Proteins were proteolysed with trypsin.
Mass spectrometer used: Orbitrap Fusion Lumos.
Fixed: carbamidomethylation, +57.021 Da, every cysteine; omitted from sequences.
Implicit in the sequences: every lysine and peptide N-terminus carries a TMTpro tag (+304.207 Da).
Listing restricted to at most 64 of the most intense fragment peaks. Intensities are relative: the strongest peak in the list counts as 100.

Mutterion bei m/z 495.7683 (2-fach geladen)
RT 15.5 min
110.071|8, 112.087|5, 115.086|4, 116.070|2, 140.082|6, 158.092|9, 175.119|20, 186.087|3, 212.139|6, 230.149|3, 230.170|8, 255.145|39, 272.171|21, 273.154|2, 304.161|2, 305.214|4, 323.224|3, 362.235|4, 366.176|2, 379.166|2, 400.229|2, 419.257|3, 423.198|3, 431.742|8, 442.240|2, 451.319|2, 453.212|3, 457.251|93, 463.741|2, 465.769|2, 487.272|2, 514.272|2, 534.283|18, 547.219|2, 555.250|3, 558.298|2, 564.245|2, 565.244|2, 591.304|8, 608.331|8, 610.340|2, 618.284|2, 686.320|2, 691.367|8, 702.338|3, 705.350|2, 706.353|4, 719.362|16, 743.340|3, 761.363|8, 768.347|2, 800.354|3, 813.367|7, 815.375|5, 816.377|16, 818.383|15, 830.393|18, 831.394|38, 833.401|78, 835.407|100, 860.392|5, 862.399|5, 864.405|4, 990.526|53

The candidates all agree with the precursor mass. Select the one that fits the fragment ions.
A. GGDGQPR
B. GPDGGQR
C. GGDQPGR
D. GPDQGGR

Choice A (GGDGQPR). A count of matched b and y ions gives 9 for A, 2 for B, 5 for C and 2 for D.

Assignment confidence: very high, 99%
Assignments: Imm-R-NH3 at 112.09; y1-NH3 at 158.09; y1 at 175.12; y2-NH3 at 255.15; y2 at 272.17; intact tag at 305.21; b1 at 362.24; y3 at 400.23; b2 at 419.26; y4 at 457.25; b3 at 534.28; y5-NH3 at 555.25; b4 at 591.30; a5 at 691.37; b5-NH3 at 702.34; b5 at 719.36; parent at 990.53